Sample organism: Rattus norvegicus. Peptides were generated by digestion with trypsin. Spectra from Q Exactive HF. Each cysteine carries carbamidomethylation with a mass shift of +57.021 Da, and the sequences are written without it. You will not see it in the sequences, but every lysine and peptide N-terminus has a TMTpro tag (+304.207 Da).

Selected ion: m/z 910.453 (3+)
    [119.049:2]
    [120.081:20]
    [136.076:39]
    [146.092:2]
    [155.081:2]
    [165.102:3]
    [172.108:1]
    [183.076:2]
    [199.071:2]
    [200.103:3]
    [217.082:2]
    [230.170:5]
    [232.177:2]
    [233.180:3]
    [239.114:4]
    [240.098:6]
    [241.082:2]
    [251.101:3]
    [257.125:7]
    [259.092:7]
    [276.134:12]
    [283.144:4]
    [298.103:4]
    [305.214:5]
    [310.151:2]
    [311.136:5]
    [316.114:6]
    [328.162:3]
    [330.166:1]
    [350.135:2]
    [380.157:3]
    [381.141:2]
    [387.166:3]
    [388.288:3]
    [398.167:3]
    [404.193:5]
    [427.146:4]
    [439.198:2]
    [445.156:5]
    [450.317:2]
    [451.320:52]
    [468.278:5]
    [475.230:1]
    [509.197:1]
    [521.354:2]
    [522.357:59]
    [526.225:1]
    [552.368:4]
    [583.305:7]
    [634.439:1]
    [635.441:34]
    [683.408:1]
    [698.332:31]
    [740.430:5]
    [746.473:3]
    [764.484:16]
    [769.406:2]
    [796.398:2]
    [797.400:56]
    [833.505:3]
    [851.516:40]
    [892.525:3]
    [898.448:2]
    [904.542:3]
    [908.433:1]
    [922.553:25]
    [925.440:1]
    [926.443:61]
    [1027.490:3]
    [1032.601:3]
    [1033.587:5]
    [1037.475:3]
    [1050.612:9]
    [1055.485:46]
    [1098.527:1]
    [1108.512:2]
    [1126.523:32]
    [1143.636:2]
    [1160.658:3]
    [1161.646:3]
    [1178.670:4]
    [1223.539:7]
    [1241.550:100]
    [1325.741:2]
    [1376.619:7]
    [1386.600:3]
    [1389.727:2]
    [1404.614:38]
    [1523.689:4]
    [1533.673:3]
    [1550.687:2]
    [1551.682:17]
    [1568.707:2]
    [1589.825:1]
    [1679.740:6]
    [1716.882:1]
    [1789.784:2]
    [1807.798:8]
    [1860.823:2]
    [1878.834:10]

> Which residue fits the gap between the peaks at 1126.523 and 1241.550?
A gap of 115.027 fits asparagine (N) with deamidation, residue mass 115.027.

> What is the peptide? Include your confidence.
#1 YDDVEEAN[+0.9840]YFQQASELAK - 99%

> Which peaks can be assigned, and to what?
120.081: immonium F
136.076: immonium Y
172.108: int(QA-CO)
199.071: int(SE-H2O)
200.103: int(QA)
217.082: int(SE)
241.082: int(EE-H2O)
257.125: int(QQ)
259.092: int(EE)
276.134: int(FQ)
283.144: int(YF-CO)
298.103: int(EAN[+0.9840]-H2O)
305.214: intact tag
311.136: int(YF)
316.114: int(EAN[+0.9840])
328.162: int(QQA)
330.166: int(SEL)
350.135: int(AN[+0.9840]Y)
404.193: int(FQQ)
439.198: int(YFQ)
445.156: int(EEAN[+0.9840])
451.320: y1
468.278: b1
475.230: int(FQQA)
522.357: y2
583.305: b2
635.441: y3
698.332: b3
746.473: y4-H2O
764.484: y4
769.406: a4
797.400: b4
833.505: y5-H2O
851.516: y5
898.448: a5
904.542: y6-H2O
908.433: b5-H2O
922.553: y6
926.443: b5
1027.490: a6
1032.601: y7-H2O
1033.587: y7-NH3
1037.475: b6-H2O
1050.612: y7
1055.485: b6
1098.527: a7
1108.512: b7-H2O
1126.523: b7
1160.658: y8-H2O
1161.646: y8-NH3
1178.670: y8
1223.539: b8-H2O
1241.550: b8
1325.741: y9
1376.619: a9
1386.600: b9-H2O
1404.614: b9
1523.689: a10
1533.673: b10-H2O
1551.682: b10
1679.740: b11
1789.784: b12-H2O
1807.798: b12
1860.823: b13-H2O
1878.834: b13

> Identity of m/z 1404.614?
m/z 1404.614 is labelled b9, which refers to the first 9 residues (YDDVEEANY), charge 1+.

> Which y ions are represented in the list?
y1, y2, y3, y4, y5, y6, y7, y8 and y9.

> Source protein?
NADH-ubiquinone oxidoreductase 75 kDa subunit, mitochondrial (Ndufs1, Q66HF1), residues 656 to 673.